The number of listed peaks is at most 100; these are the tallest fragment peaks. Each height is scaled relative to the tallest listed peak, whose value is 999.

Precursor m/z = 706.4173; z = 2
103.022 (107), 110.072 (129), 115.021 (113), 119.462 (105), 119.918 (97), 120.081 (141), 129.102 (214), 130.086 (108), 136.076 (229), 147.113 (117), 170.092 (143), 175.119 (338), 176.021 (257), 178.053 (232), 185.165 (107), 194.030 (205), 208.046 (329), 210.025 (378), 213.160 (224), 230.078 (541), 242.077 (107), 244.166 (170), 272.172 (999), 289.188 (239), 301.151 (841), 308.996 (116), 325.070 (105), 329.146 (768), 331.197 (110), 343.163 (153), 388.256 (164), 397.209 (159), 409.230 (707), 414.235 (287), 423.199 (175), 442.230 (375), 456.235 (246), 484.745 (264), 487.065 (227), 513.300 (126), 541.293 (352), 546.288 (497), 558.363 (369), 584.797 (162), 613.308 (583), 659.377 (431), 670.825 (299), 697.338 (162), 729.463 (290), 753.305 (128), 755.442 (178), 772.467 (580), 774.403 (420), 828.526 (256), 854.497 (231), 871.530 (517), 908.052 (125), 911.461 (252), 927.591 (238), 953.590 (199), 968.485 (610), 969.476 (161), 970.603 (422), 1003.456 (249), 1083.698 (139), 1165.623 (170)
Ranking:
1. GGDVLVVGR[Deamidated]GIVAAK, probability 45%
2. GGDVIVVGR[Deamidated]GIVAAK, probability 45%
Mass alone cannot separate the I and L versions.
Precursor neutral mass: 1410.820 Da
Peaks accounted for, taking the likeliest candidate: 129.10 = y1-H2O, 130.09 = y1-NH3, 147.11 = y1, 230.08 = b3, 289.19 = y3, 301.15 = a4, 329.15 = b4, 388.26 = y4, 414.24 = a5, 442.23 = b5, 513.30 = a6, 541.29 = b6, 558.36 = y6, 755.44 = y8-NH3, 772.47 = y8, 871.53 = y9, 953.59 = y10-NH3, 970.60 = y10, 1083.70 = y11

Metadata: Cleaved with trypsin. Fragmentation: HCD; instrument: Q Exactive.